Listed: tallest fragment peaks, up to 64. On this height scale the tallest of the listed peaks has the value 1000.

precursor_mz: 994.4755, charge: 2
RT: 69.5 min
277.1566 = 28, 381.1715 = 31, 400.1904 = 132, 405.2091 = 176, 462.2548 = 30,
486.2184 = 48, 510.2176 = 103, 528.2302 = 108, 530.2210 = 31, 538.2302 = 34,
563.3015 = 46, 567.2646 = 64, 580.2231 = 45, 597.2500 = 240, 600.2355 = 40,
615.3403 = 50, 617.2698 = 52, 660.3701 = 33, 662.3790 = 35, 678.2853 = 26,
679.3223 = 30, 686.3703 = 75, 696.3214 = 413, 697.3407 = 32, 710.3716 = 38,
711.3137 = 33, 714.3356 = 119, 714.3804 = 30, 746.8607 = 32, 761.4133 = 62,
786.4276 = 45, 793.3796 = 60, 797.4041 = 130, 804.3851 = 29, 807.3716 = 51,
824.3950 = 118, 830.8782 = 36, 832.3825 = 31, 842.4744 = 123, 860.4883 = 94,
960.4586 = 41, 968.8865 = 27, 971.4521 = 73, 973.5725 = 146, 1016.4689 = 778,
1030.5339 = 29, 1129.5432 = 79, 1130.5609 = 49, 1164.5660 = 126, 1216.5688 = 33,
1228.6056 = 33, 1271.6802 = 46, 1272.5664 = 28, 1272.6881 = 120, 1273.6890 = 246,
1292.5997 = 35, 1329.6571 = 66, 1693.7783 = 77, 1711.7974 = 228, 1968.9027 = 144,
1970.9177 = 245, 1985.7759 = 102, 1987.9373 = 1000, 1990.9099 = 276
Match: IYQYQQFGYSFTSVEK
Confidence: confident, 99%
Modified residues: none
Formula: C94H130N20O28
Precursor mass error: +0.1 ppm
Intensity explained: 37%
Observed mass: 1986.936 Da
Order taken from the database: I1-Y2, Y4-Q5, S13-K16
Matched peaks: y4+ = 462.2548 | y5+ = 563.3015 | y6+ = 710.3716 | y7+ = 797.4041 | y8+ = 960.4586 | y10+ = 1164.5660 | y11+ = 1292.5997 | y14+ = 1711.7974 | b2+ = 277.1566 | b3+ = 405.2091 | b5+ = 696.3214 | b6+ = 824.3950 | b7+ = 971.4521 | y14-H2O+ = 1693.7783 | b6-NH3+ = 807.3716 | precursor+ = 1987.9373

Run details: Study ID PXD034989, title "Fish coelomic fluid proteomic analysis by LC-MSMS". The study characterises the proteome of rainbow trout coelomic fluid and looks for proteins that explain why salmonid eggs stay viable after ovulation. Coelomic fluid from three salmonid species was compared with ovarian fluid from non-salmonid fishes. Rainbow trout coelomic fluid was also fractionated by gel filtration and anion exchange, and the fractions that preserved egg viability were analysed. Digest: trypsin. Tandem mass spectra were obtained on timsTOF Pro.